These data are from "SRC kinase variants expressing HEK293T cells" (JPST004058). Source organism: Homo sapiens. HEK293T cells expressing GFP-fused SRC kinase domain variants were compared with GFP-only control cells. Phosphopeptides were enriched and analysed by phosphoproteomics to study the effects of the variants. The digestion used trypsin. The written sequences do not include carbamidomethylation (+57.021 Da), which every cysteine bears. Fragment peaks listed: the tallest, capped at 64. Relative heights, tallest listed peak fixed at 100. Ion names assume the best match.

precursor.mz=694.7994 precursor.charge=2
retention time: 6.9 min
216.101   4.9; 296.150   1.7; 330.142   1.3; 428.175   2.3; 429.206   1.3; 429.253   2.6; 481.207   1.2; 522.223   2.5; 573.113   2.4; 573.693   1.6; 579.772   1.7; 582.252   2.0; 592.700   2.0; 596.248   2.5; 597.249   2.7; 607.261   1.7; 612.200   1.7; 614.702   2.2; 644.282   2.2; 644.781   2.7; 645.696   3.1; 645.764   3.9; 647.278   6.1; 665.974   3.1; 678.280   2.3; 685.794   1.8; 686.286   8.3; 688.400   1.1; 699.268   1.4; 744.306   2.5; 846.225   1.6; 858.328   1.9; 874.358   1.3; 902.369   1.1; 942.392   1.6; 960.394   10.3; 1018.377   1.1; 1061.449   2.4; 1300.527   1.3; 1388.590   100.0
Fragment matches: {"607.261": "y5", "744.306": "y6 +H", "960.394": "y8 +SE", "644.282": "y11^2 +NNV", "216.101": "b2 +TN", "330.142": "b3 +N", "429.206": "b4 +V", "428.175": "y7-H2O^2", "942.392": "y8-H2O", "685.794": "parent-H2O^2", "686.286": "parent-NH3^2", "1388.590": "parent", "644.781": "y11^2 M+1"}
Rank 1: TNNVSEHEDTDK (confidence 99%)
Chemical formula: C54H85N17O26
Precursor error: -0.7 ppm
Intensity explained: 71%
Source protein: Coatomer subunit beta (COPB1, P53618)
Location: 367-378
Species: Homo sapiens
Precursor neutral mass: 1387.584 Da
Order not fixed by the main ion series: S5-E6, E8-K12